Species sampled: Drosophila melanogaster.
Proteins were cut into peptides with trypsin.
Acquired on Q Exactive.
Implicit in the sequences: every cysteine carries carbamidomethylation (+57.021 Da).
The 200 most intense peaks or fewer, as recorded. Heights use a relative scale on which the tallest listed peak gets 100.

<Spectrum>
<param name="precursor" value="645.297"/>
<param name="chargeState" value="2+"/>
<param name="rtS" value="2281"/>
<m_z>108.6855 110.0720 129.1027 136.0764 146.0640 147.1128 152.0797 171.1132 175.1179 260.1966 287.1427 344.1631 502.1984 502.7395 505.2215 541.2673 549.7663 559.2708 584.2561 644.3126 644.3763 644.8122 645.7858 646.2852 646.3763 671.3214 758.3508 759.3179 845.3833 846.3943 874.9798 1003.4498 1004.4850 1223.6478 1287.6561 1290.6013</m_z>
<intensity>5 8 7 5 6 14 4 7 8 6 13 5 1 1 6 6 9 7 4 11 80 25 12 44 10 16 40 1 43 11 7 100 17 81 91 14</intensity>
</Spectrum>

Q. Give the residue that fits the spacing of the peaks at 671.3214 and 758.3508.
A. With a residue mass of 87.0320, serine (S) matches the gap of 87.0294.

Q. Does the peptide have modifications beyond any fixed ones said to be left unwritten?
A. Yes. Mods: acetylation on the N-terminus.

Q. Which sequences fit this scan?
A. (ac)-MIGTSSGTSHNR - 99%

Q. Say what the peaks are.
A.
1003.4498: y10
845.3833: y8
758.3508: y7
671.3214: y6
287.1427: b2
846.3943: y8 M+1
549.7663: y11-H2O++
110.0720: imm H
175.1179: y1
171.1132: IG internal
146.0640: a1
344.1631: b3

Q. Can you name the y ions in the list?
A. y1, y6, y7, y8 and y10.

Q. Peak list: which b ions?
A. b2 and b3.

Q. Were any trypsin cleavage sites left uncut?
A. There are none.

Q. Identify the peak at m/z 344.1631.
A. The peak at m/z 344.1631 is b3: the first 3 residues (MIG), charge 1+.